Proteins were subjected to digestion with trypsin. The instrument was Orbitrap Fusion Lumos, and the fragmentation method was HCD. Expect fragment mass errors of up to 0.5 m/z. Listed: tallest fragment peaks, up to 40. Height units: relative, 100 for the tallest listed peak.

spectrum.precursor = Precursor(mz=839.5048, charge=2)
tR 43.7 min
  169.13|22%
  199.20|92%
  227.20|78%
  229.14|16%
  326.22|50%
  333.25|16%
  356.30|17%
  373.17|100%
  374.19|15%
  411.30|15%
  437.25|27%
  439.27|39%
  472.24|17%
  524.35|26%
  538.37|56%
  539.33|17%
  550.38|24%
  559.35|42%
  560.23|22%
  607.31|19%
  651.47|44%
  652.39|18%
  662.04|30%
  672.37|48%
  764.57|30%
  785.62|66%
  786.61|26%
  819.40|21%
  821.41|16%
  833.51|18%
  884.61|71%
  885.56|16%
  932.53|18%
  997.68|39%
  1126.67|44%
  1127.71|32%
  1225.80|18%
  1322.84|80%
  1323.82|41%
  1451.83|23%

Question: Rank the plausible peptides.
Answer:
1) LLEPVELVIISVPEK 0.99

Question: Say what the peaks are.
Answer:
a2 199.20
b2 227.20
b3 356.30
y3 373.17
y3 13C 374.19
y4 472.24
a5 524.35
y5 559.35
y12 2+ 662.04
y6 672.37
y7 785.62
y7 13C 786.61
y8 884.61
y8 13C 885.56
y9 997.68
y10 1126.67
y10 13C 1127.71
y11 1225.80
y12 1322.84
y12 13C 1323.82
y13 1451.83

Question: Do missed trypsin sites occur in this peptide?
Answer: None were missed.

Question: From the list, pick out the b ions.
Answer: b2 and b3.